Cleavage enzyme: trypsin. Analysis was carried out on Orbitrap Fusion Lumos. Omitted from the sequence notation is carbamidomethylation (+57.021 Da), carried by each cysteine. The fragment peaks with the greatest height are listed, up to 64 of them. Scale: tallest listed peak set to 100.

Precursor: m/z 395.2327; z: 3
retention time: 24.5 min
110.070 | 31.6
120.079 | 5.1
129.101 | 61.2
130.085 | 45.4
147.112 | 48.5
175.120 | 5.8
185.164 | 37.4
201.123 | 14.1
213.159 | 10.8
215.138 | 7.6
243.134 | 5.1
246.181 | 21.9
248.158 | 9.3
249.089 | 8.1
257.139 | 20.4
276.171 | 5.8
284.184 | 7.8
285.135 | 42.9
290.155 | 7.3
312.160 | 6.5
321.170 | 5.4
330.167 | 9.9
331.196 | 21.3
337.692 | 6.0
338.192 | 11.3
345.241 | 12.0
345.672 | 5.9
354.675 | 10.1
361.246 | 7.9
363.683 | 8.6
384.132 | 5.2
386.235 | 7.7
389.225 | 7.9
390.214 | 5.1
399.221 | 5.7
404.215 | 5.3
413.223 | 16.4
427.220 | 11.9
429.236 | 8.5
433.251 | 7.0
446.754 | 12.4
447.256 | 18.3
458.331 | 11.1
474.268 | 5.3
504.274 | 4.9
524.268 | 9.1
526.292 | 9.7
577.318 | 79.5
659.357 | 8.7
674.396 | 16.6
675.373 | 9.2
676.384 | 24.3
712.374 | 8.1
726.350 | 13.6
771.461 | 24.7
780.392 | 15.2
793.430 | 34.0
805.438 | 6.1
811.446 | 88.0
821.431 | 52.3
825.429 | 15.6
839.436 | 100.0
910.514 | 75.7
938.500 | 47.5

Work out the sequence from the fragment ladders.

The neutral mass is 1182.676 Da for the 3+ precursor at m/z 395.2327.

Here is the y series, read from the C-terminus and starting from water plus a proton (19.018):
y1 147.112: +128.094 = K
y2 246.181: +99.069 = V
y4 458.331: +212.150 = a mass that would fit L/I + V
y6 674.396: +216.065 = a mass that would fit D + T, or E + S
y7 771.461: +97.065 = P
Whole peptide (MH+) minus the last y ion: 412.22 = a stretch of undetermined residues

b ions read from the N-terminal end; the starting point is a proton (1.007):
b2 285.135: +284.128 = a mass that would fit F + H
b3 413.223: +128.088 = K
b? 726.350: +313.127 = a stretch of undetermined residues
b? 839.436: +113.086 = L/I
b? 938.500: +99.064 = V
Remainder from the last b ion to MH+ minus water: 227.17 = a mass that would fit K + V

Together the steps give [gap 284.128]KP[gap 216.065]LVVK, with each open stretch written as its mass. I and L are not distinguished.

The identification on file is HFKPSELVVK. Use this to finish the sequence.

HF accounts for the 284.128 gap (calc. 284.127).
SE accounts for the 216.065 gap (calc. 216.075).
Total: 1182.676 Da calculated, 1182.676 Da from the precursor.

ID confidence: 0.99
Fragment assignments: b7+ (839.436); a7+ (811.446); a8+ (910.514); y1-H2O+ (129.101); b7-H2O+ (821.431); y1+ (147.112); b8+ (938.500); y1-NH3+ (130.085); b2+ (285.135); int LV-CO (185.164); imm. H (110.070); y7+ (771.461); y2+ (246.181); a2+ (257.139); y6+ (674.396); b3+ (413.223); b6+ (726.350); y4+ (458.331); int LV (213.159); b6-H2O++ (354.675); b6++ (363.683); precursor-H2O+++ (389.225); y7++ (386.235); int EL-CO (215.138); b5-H2O++ (290.155); int FK (276.171); int EL (243.134); imm. F (120.079)